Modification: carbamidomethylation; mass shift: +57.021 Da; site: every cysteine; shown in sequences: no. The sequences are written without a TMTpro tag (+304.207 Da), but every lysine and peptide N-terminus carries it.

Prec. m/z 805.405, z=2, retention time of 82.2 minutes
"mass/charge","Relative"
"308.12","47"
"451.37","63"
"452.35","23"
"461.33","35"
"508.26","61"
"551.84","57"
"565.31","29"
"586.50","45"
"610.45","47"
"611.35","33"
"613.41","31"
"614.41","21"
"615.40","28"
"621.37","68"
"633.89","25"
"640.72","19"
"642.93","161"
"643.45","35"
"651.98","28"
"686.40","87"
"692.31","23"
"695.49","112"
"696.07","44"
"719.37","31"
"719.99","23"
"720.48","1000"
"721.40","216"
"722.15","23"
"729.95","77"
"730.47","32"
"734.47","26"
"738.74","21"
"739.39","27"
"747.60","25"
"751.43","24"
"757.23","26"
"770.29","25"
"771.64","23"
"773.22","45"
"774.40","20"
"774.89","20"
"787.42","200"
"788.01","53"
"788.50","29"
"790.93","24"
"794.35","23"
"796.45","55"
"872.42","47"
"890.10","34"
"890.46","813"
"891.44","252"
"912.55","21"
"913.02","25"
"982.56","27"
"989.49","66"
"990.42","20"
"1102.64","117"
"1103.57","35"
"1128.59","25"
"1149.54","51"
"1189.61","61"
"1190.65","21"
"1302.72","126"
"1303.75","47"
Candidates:
* GVCVPN[Deamidated]GLSLSSD 85%
Modified residues: deamidation on N6
Elemental formula: C61[13C]7H113N15[15N]2O25S
Calculated mass: 1608.7990 Da
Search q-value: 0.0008
Protein: Sulfate transporter (SLC26A2, P50443)
Measured neutral mass: 1608.795 Da
Order not shown by the fragments: G1-V2, C3-V4, P5-L8, S11-D13
Peak identities: 720.48 is b_4+; 890.46 is y_9+; 891.44 is y_9+ 13C; 721.40 is b_4+ 13C; 1302.72 is b_10+; 1102.64 is b_8+; 508.26 is y_5+; 1189.61 is b_9+; 796.45 is p-H2O++; 1149.54 is y_11+; 1303.75 is b_10+ 13C; 872.42 is y_9-H2O+; 308.12 is y_3+; 461.33 is b_2+; 1103.57 is b_8+ 13C; 1190.65 is b_9+ 13C

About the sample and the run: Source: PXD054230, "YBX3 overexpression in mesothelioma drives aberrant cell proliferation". This sample is of Homo sapiens origin. The study examines changes in RNA-binding proteins in malignant pleural mesothelioma using orthogonal organic phase separation (OOPS). Interfaces (RNA-bound proteins) and inputs (total proteome) of three patient-derived mesothelioma cell lines and healthy primary control cells grown under standard conditions were TMT-multiplexed and analysed, with each deposited result covering all cell lines. The sample: material: cultured cells; extract: OOPS interface (RNA-bound proteins); mixed conditions: mesothelioma patient-derived cell lines 7T, 8T, 13T and healthy primary control cells. Protease used: trypsin. Instrument and fragmentation method: Orbitrap Fusion Lumos, CID. Fragments were measured at unit resolution, so match them within 0.5 m/z.